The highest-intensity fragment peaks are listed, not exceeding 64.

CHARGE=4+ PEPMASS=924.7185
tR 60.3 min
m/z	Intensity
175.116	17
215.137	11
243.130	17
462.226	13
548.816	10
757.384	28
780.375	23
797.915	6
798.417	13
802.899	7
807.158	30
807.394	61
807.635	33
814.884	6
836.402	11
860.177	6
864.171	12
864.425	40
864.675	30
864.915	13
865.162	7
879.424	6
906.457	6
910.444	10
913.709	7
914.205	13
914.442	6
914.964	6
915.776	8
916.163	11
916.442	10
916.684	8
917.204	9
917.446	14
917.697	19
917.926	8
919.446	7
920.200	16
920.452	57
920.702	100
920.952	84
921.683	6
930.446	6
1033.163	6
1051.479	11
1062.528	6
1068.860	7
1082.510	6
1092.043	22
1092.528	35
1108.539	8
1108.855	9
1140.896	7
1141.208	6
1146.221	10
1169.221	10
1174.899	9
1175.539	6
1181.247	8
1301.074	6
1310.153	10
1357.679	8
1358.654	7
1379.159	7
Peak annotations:
920.702  parent-NH3++++ iso1
920.952  parent-NH3++++ iso2
920.452  parent-NH3++++
864.425  y32++++ iso1
864.675  y32++++ iso2
757.384  y14++
780.375  b21+++
1092.043  b20++
175.116  y1
243.130  b2
920.200  parent-H2O++++
462.226  y9++
864.171  y32++++
1051.479  y20++
215.137  a2
548.816  b9++
910.444  b16-NH3++
1310.153  b24-NH3++
1357.679  y13
1140.896  b32+++
919.446  y26+++
879.424  b24+++
930.446  y18++
797.915  b14++
Candidate: IELDLSLRRPNASENQSSGDRPSLHPSSASAFTR
Confidence in the match: 0.90
Modifications: none
Error: +1.0 ppm
Intensity explained: 54%

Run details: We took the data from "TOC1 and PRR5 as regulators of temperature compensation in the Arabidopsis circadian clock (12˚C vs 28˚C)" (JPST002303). The material is from Arabidopsis thaliana. The protein sample was treated with trypsin for digestion. Instrument and fragmentation method: Orbitrap Exploris 480, HCD.